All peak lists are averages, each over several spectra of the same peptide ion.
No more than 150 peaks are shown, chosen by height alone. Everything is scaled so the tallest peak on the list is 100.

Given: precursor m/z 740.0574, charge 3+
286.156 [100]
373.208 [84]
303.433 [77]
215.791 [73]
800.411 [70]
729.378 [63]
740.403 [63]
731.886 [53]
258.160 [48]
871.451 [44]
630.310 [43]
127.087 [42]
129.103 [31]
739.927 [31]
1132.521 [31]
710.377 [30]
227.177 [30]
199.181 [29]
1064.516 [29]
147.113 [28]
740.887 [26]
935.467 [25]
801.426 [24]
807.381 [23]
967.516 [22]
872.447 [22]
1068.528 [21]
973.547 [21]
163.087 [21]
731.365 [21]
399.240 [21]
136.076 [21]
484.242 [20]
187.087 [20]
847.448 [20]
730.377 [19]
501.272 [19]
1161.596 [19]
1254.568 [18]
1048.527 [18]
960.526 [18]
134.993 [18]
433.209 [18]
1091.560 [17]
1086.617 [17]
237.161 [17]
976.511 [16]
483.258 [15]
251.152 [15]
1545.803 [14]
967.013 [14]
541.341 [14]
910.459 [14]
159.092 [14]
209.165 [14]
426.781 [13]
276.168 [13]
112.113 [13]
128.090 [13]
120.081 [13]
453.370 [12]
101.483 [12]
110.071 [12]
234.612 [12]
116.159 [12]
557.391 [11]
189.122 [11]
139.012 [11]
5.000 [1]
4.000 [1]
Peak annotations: 286.156 (b2); 373.208 (y3); 800.411 (y7); 729.378 (y6); 258.160 (a2); 871.451 (y8); 630.310 (y5); 129.103 (y1-H2O); 1132.521 (y11); 227.177 (int(IL)); 199.181 (int(IL-CO)); 147.113 (y1); 801.426 (y7 isotope); 967.516 (y18 2+ isotope); 872.447 (y8 isotope); 1068.528 (y11-CH4SO); 973.547 (b8); 399.240 (b3); 484.242 (y4-NH3); 730.377 (y6 isotope); 501.272 (y4); 1086.617 (b9); 483.258 (y4-H2O); 967.013 (y18 2+); 910.459 (y17 2+); 159.092 (imm W); 276.168 (int(FK)); 120.081 (imm F)
Proposed peptide: VWIFKGEILGGM[+15.9949]AAVEQPEK (99%)
Chemical formula: C102H160N24O29S
Protein match: Small ribosomal subunit protein uS3 (rpsC, P0A7V3)
Location: 200-219
Order not shown by the fragments: V1-W2, F4-I8, G10-M12, P18-E19

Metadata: The analysed material came from Escherichia coli. Spectra were acquired by HCD fragmentation.